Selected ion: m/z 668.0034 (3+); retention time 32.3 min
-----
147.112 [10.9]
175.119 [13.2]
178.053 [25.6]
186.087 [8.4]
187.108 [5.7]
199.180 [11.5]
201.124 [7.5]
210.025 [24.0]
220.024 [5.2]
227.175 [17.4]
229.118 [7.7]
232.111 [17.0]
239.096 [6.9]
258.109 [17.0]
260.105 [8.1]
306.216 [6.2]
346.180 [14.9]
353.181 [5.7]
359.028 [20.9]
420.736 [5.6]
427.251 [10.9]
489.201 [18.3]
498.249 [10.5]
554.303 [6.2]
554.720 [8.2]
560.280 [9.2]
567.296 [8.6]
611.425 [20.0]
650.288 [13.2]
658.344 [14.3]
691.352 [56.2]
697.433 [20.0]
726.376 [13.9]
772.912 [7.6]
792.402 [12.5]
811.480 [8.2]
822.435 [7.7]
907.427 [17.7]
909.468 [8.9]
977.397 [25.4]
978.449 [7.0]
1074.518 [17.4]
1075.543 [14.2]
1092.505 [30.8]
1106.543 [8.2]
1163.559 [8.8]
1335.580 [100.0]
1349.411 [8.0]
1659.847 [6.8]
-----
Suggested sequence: QEVLAANIANADTPGYQAR (0.99)
Chemical formula: C85H136N26O30; Monoisotopic mass: 2000.9916 Da; Mass error: -1.6 ppm; Matched intensity: 25%; Backbone bonds with an ion: 7 of 18; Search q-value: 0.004; Precursor neutral mass: 2000.988 Da
Ions assigned:
mz,ion
175.119,y1 +R
691.352,y6
346.180,y6^2
792.402,y7 +T
907.427,y8 +D
1092.505,y10 +NA
258.109,b2 +QE
726.376,b7
822.435,b8-NH3

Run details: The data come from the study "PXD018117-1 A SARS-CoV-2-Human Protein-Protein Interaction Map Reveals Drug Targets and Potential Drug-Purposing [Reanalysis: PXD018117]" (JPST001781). The proteins underwent trypsin digestion. Spectrometer: Q Exactive Plus.